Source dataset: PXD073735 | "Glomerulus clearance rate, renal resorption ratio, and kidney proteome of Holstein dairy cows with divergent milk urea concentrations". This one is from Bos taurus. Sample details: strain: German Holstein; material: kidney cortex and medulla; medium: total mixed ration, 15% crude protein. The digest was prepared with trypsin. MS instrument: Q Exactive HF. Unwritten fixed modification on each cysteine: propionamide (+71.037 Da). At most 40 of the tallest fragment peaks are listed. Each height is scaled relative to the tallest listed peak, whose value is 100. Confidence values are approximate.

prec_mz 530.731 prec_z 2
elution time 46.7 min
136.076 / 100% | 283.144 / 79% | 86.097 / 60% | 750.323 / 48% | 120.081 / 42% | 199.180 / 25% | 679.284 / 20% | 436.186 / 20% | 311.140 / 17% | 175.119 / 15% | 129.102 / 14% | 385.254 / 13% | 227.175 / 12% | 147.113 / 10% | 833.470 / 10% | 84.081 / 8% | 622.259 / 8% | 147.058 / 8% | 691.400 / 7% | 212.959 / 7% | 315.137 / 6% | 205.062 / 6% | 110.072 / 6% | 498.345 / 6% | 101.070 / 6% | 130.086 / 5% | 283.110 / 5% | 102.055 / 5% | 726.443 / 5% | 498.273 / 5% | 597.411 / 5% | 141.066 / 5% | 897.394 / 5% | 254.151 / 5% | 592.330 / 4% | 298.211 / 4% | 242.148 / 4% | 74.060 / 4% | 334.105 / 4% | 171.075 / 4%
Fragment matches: 147.113 = y1 +K; 436.186 = y3 +CD; 622.259 = y4 +W; 679.284 = y5 +G; 750.323 = y6 +A; 897.394 = y7 +F; 311.140 = b2 +YF; 129.102 = y1-H2O; 130.086 = y1-NH3; 283.144 = a2; 84.081 = Imm-K-NH3; 120.081 = Imm-F; 136.076 = Imm-Y
Top candidate: YFAGWCDK
Reliability: 99%
PTMs: only the fixed ones
Monoisotopic mass: 1059.4484 Da
Matched intensity: 60%
Bonds covered: 6 of 7
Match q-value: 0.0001
Residues the ladder does not order: C6-D7
Probably mixed in: ILAAVASSISK, charge 2, m/z 530.32; its peaks: 227.175 = b2; 298.211 = b3; 592.330 = y6; 691.400 = y7; 833.470 = y9